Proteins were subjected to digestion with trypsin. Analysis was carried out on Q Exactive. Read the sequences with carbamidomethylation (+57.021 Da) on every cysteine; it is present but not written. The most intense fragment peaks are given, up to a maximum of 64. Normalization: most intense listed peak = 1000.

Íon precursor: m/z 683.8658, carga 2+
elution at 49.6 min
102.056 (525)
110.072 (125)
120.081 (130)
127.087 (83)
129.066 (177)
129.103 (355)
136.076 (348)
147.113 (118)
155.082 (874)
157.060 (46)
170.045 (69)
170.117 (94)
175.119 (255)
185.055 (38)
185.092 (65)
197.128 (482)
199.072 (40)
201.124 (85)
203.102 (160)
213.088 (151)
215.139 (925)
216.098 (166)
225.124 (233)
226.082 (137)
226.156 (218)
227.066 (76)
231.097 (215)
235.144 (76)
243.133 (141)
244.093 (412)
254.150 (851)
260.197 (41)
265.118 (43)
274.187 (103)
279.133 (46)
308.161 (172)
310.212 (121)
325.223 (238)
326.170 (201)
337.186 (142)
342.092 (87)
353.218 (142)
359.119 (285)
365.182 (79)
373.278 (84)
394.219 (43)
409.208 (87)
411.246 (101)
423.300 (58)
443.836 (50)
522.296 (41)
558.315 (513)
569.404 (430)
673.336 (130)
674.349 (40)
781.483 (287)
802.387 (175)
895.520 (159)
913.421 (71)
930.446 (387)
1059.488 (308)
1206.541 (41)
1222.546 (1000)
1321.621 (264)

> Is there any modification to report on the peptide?
The answer is no.

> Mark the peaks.
y1 +K = 147.113, y2 +L = 260.197, y3 +L = 373.278, y5 +PV = 569.404, y7 +PD = 781.483, y8 +N = 895.520, b2 +NE = 244.093, b3 +D = 359.119, y1-H2O = 129.103, b2-H2O = 226.082, b2-NH3 = 227.066, b3-NH3 = 342.092, a2 = 216.098, immonium E = 102.056

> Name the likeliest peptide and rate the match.
NEDINPDPVLLK
How sure: 99%
Probable co-eluting peptide: EITEPGVVYEQEDFHVR/3 at m/z 683.00, with y1 = 175.119, b2 = 243.133, y2 = 274.187, y3 = 411.246, y4 = 558.315, y5 = 673.336, y6 = 802.387, y7 = 930.446, y8 = 1059.488, y9 = 1222.546, y10 = 1321.621